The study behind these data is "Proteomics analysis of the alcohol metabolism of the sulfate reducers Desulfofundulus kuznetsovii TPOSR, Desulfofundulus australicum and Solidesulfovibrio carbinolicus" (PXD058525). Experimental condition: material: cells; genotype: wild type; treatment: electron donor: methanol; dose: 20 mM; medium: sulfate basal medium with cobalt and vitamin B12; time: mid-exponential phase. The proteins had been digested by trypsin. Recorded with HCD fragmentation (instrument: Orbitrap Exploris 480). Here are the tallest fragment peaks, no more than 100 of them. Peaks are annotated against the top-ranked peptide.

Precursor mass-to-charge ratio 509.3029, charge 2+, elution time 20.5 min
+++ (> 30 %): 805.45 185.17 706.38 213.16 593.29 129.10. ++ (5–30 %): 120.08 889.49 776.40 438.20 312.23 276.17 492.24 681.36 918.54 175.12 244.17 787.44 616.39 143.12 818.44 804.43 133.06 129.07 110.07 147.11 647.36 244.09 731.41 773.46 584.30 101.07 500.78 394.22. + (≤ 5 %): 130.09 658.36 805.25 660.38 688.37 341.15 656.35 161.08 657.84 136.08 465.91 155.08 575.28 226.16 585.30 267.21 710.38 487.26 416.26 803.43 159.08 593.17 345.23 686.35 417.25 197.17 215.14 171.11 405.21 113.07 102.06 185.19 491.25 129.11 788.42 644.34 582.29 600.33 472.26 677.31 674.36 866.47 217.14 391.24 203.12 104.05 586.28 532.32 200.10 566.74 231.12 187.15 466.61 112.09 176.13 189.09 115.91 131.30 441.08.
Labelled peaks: {"175.12": "y1", "276.17": "y2", "405.21": "y3", "492.24": "y4", "593.29": "y5", "706.38": "y6", "805.45": "y7", "918.54": "y8", "213.16": "b2", "312.23": "b3", "575.28": "y5-H2O", "688.37": "y6-H2O", "788.42": "y7-NH3", "394.22": "y7-H2O++", "185.17": "a2", "187.15": "int LT-CO", "189.09": "int TS", "215.14": "int LT", "102.06": "imm E", "112.09": "imm R-NH3", "129.11": "imm R"}
Ranked matches:
1. VLVLTSETR [99%]
Theoretical neutral mass: 1016.5866 Da; Precursor mass error: +4.6 ppm; Intensity explained: 55%; Bonds covered: 8 of 8